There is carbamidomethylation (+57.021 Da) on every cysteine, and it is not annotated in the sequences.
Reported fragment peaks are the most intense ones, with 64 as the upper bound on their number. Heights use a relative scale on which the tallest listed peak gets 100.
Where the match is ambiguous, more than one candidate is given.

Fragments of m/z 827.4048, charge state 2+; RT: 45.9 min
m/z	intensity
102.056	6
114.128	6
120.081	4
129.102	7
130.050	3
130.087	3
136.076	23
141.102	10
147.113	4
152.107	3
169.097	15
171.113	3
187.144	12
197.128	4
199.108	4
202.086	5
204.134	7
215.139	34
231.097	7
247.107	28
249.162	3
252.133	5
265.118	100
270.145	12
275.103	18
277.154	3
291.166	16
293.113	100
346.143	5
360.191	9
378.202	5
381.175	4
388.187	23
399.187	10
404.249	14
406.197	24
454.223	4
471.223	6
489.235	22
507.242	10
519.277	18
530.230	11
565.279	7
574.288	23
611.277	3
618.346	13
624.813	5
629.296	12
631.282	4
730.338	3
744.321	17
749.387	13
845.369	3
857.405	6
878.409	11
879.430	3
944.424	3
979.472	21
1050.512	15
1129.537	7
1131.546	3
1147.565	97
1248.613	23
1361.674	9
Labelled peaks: [(102.056, "a(1)"), (129.102, "y(1)-H2O"), (130.087, "y(1)-NH3"), (136.076, "imm. Y"), (141.102, "internal-PA-CO"), (147.113, "y(1)"), (169.097, "internal-PA"), (171.113, "internal-TP-CO"), (187.144, "internal-LT-CO"), (197.128, "internal-LT-H2O"), (199.108, "internal-TP"), (204.134, "y(2)"), (215.139, "internal-LT"), (231.097, "internal-TE"), (249.162, "internal-YL-CO"), (252.133, "internal-TPA-H2O"), (265.118, "a(2)"), (270.145, "internal-TPA"), (275.103, "b(2)-H2O"), (277.154, "internal-YL"), (291.166, "y(3)"), (293.113, "b(2)"), (346.143, "internal-MVD"), (378.202, "a(3)"), (388.187, "b(3)-H2O"), (399.187, "internal-PATE"), (404.249, "y(4)"), (406.197, "b(3)"), (489.235, "b(4)-H2O"), (507.242, "b(4)"), (519.277, "y(5)"), (530.230, "internal-PATEM"), (565.279, "y(11)-H2O^2"), (574.288, "y(11)^2"), (618.346, "y(6)"), (624.813, "y(12)^2"), (629.296, "internal-PATEMV"), (749.387, "y(7)"), (979.472, "y(9)"), (1050.512, "y(10)"), (1147.565, "y(11)"), (1248.613, "y(12)")]
Sequence: EYLTPATEMVDLSGK (very strong)
PTMs: none | Mass error: -1.0 ppm | Matched intensity: 84% | Backbone bonds with an ion: 12 of 14 | Neutral mass: 1652.795 Da

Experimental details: The protease used was trypsin. The instrument was Q Exactive HF, and the fragmentation method was HCD.